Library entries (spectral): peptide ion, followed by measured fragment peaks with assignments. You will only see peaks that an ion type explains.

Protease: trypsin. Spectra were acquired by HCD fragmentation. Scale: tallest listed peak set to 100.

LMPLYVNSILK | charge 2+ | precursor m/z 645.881
104.053 21 immonium M
129.103 44 y1-H2O
130.087 20 y1-NH3
136.076 51 immonium Y
147.113 40 y1
217.137 82 a2
245.131 18 b2
260.197 22 y2
297.155 8 int. NSI-H2O
315.166 10 int. NSI
374.209 21 int. PLY
460.313 7 y4
464.216 8 int. YVNS
523.816 55 y9^2
574.358 23 y5
673.428 25 y6
836.487 100 y7
949.574 39 y8
1046.624 47 y9
Confidence: 99%

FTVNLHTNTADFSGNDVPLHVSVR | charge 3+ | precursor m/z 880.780
207.113 16 int. FS-CO
221.129 7 a2
230.078 4 int. ND
231.113 5 b2-H2O
235.108 18 int. FS
249.124 7 b2
251.151 4 int. LH
287.099 5 int. GND
299.177 9 y5^2
348.204 5 int. PLH
361.220 10 y3
374.132 8 int. SGND
404.246 18 y7^2
460.289 11 y4
597.349 13 y5
607.796 5 b11^2
710.433 6 y6
712.378 5 b6
807.485 100 y7
813.425 6 b7
867.897 4 b16^2
906.555 9 y8
956.466 6 y18-NH3^2
1021.578 9 y9
1033.512 4 y19^2
1135.628 4 y10
1192.641 7 y11
1197.565 5 b11-NH3
1214.581 14 b11
1279.691 9 y12
1361.647 4 b12
1734.766 5 b16
Confidence: 99%